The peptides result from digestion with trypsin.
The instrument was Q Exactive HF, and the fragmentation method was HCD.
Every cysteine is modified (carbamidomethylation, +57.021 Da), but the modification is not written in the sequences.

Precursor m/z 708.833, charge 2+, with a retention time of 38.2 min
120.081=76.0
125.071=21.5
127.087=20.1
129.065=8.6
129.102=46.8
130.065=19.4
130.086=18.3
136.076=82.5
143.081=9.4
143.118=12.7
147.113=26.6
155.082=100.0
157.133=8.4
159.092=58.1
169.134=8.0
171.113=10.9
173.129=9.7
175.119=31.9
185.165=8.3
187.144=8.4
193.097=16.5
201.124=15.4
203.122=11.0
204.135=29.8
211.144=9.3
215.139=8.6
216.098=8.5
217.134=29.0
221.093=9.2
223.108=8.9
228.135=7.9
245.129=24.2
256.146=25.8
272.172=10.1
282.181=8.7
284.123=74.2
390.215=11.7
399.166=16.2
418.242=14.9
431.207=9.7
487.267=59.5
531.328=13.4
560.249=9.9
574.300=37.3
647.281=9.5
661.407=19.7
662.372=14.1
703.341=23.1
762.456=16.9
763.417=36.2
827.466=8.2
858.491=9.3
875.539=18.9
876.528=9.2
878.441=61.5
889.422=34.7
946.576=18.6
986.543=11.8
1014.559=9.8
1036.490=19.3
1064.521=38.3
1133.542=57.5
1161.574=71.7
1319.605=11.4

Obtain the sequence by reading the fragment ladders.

Precursor m/z 708.833 at 2+ works out to 1415.651 Da neutral mass.

The y-ion series, read from the C-terminus, with a start of 19.018 (water plus a proton):
y1 147.113: +128.095 = K
y2 204.135: +57.022 = G
y3 390.215: +186.080 = W
y4 487.267: +97.052 = P
y5 574.300: +87.033 = S
y6 703.341: +129.041 = E
y7 889.422: +186.081 = W
y8 1036.490: +147.068 = F
y9 1133.542: +97.052 = P
y? 1319.605: +186.063 = possibly W, or A + D, or E + G (order not shown)
Subtracting the last y ion from MH+: 97.05 = P

b ions read from the N-terminal end; the starting point is a proton (1.007):
b2 155.082: +154.075 = possibly G + P (order not shown)
b3 284.123: +129.041 = E

b 155.082 plus y 1319.605 differs from the neutral mass plus two protons by 57.02 = G

Match: PGEPFWESPWGK, calculated mass 1415.651 Da.

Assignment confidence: high
Peak annotations: imm(F) (120.081); a2 (127.087); y1-18 (129.102); y1-17 (130.086); y1 (147.113); b2 (155.082); imm(W) (159.092); y2 (204.135); internal-PF-28 (217.134); internal-PF (245.129); b3 (284.123); y3 (390.215); internal-PFW (431.207); y4 (487.267); internal-EPFW (560.249); y5 (574.300); internal-PFWES (647.281); y6 (703.341); y7 (889.422); y8 (1036.490); y9 (1133.542); y11 (1319.605)